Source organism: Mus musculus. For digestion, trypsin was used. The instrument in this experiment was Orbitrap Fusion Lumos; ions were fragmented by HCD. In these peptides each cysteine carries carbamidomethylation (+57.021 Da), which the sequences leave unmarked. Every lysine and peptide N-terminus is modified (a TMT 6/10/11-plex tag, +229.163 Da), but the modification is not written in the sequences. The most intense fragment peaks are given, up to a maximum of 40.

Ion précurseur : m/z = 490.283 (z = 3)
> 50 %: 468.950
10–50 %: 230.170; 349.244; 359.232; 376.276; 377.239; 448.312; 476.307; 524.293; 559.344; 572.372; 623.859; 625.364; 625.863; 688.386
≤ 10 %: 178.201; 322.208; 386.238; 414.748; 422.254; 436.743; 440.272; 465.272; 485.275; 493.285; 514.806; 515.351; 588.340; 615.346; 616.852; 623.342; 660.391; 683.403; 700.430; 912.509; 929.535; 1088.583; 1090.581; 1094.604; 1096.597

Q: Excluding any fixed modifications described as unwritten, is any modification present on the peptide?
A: Yes, the peptide carries oxidation on M3.

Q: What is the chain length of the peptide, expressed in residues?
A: It contains 8 residues.

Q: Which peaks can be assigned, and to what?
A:
- 376.276: y1
- 359.232: y4(2+)
- 377.239: b1
- 476.307: b2
- 623.342: b3
- 515.351: y2-NH3
- 572.372: y3-NH3
- 700.430: y4-NH3
- 414.748: y5-H2O(2+)
- 929.535: y6-CH4SO
- 559.344: b3-CH4SO
- 688.386: b4-CH4SO
- 349.244: a1
- 448.312: a2
- 468.950: parent-CH4SO(3+)
- 230.170: cleaved tag

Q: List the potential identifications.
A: FVM(+15.99)EQGRK
Match confidence: 0.99

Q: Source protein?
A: Fructose-1,6-bisphosphatase 1 (Fbp1, Q9QXD6), residues 17 to 24.

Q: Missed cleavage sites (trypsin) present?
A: Missed cleavage count: 1; located after R7.

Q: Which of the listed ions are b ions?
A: b1, b2 and b3.

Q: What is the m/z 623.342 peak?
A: mz=623.342; ion=b3; description=the first 3 residues (FVM), charge 1+